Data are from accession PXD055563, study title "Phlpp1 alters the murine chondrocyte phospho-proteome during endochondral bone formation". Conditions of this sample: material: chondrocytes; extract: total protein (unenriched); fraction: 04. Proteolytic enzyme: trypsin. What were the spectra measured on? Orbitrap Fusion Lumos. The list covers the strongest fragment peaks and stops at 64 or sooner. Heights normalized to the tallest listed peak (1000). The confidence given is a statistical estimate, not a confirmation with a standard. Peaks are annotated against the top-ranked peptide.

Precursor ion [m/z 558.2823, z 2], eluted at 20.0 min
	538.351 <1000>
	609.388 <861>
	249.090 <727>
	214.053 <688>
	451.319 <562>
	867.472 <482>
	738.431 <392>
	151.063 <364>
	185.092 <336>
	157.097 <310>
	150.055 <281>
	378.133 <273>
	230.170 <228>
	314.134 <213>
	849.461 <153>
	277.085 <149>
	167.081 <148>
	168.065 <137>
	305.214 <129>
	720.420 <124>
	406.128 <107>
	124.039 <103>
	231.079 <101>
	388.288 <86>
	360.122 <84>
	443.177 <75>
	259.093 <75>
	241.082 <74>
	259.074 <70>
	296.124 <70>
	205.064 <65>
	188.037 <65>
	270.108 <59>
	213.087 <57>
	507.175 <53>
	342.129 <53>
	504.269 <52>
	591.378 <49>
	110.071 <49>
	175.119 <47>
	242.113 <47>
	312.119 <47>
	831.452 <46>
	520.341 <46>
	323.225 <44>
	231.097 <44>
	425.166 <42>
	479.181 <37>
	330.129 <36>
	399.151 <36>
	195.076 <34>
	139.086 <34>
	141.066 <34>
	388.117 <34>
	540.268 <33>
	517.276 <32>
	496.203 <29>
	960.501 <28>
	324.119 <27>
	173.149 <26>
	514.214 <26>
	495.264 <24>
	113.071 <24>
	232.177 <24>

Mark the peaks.
451.319 y1 +K[+304.2071] | 538.351 y2 +S | 609.388 y3 +A | 738.431 y4 +E | 867.472 y5 +E | 249.090 b2 +TM[+15.9949] | 378.133 b3 +E | 507.175 b4 +E | 520.341 y2-H2O | 591.378 y3-H2O | 720.420 y4-H2O | 849.461 y5-H2O | 185.092 b2-CH4SO | 231.079 b2-H2O | 314.134 b3-CH4SO | 360.122 b3-H2O | 443.177 b4-CH4SO | 514.214 b5-CH4SO | 479.181 a4 | 231.097 int. EE-CO | 241.082 int. EE-H2O | 259.074 int. M[+15.9949]E-H2O | 259.093 int. EE | 277.085 int. M[+15.9949]E | 312.119 int. EEA-H2O | 330.129 int. EEA | 388.117 int. M[+15.9949]EE-H2O | 406.128 int. M[+15.9949]EE | 305.214 tag ion

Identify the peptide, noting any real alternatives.
TM[+15.9949]EEASK[+304.2071]
Confidence: secure
Other contenders: -